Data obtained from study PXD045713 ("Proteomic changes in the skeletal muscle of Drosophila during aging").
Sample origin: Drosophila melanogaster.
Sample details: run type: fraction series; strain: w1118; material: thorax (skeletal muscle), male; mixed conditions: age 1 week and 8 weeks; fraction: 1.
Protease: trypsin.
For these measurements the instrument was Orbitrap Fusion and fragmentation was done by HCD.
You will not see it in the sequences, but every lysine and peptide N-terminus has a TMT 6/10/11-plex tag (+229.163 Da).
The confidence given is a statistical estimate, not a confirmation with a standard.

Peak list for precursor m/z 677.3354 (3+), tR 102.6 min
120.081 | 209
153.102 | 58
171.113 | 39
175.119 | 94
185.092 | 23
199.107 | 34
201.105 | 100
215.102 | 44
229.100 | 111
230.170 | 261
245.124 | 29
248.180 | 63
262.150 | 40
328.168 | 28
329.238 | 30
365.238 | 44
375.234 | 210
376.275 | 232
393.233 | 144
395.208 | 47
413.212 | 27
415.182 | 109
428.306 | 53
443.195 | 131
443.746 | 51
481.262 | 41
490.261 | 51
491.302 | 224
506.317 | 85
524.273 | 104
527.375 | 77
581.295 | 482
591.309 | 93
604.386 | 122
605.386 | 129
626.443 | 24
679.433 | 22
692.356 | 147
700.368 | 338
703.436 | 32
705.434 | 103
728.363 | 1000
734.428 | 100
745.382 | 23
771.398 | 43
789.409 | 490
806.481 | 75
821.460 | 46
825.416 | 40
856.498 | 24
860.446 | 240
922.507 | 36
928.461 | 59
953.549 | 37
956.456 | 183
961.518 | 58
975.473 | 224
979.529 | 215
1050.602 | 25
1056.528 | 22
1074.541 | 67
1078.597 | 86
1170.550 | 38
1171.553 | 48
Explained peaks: y1 +R at 175.119 | y2 +S at 262.150 | y3 +I at 375.234 | y4 +D at 490.261 | y5 +T at 591.309 | y6 +T at 692.356 | y7 +P at 789.409 | y7^2+ at 395.208 | y8 +A at 860.446 | y9 +D at 975.473 | y10 +V at 1074.541 | b1 +Y at 393.233 | b2 +M at 524.273 | b3 +G at 581.295 | b4 +F at 728.363 | b5 +P at 825.416 | b6 +M at 956.456 | b8 +VD at 1170.550 | y2-NH3 at 245.124 | y7-H2O at 771.398 | y10-H2O at 1056.528 | a1 at 365.238 | a4 at 700.368 | a6 at 928.461 | int(PT-CO) at 171.113 | int(PT) at 199.107 | int(PM-CO) at 201.105 | int(VD) at 215.102 | int(PM) at 229.100 | int(PMV) at 328.168 | int(PTTD) at 415.182 | int(PMVD) at 443.195 | immonium F at 120.081 | whole tag at 230.170 | b8 isotope at 1171.553
Assignment: YMGFPMVDAPTTDISR [high]
Formula: C87[13C]4H141N20[15N]O27S2 | Precursor mass error: -0.4 ppm | Intensity explained: 72% | Stretches of unproven order: none